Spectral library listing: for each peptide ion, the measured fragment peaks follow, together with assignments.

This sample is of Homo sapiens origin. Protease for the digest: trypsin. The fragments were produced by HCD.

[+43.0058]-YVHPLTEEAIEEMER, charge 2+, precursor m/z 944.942
m=101.072 i=2
m=102.056 i=2 = immonium E
m=110.072 i=100 = immonium H
m=120.081 i=6
m=129.103 i=5
m=136.076 i=7 = immonium Y
m=147.113 i=4
m=159.092 i=7
m=166.061 i=3
m=175.119 i=11 = y1+
m=179.082 i=4 = a1+
m=183.150 i=3 = internal PL-CO
m=185.165 i=2
m=201.124 i=2
m=207.077 i=11 = b1+
m=209.140 i=4 = internal VH-CO
m=211.145 i=3 = internal PL
m=215.139 i=2 = internal LT
m=220.109 i=2
m=229.119 i=2
m=235.120 i=8 = internal HP
m=237.135 i=6 = internal VH
m=265.116 i=2
m=297.156 i=7
m=306.145 i=3 = b2+
m=330.193 i=2
m=382.188 i=3
m=388.099 i=2
m=396.226 i=3
m=400.199 i=22
m=415.210 i=9 = a3+
m=426.175 i=3
m=435.203 i=4 = y3+
m=443.205 i=32 = b3+
m=501.186 i=2
m=512.236 i=3
m=528.305 i=2
m=530.247 i=3
m=564.246 i=4 = y4+
m=693.289 i=3 = y5+
m=715.334 i=2 = y12-NH3++
m=723.844 i=8 = y12++
m=760.386 i=2
m=783.368 i=20 = y13-H2O++
m=792.373 i=18 = y13++
m=806.373 i=3 = y6+
m=874.401 i=2
m=877.408 i=6 = y7+
m=922.476 i=3
m=923.438 i=13
m=936.432 i=5 = parent-NH3++
m=978.418 i=3
m=993.511 i=3
m=1006.453 i=5 = y8+
m=1121.578 i=3
m=1135.494 i=5 = y9+
m=1236.544 i=11 = y10+
m=1250.614 i=5
m=1349.631 i=8 = y11+
m=1363.692 i=2
m=1428.669 i=2 = y12-H2O+
m=1429.671 i=3 = y12-H2O+ M+1
m=1446.680 i=86 = y12+
m=1583.738 i=3 = y13+
Est. probability: 0.99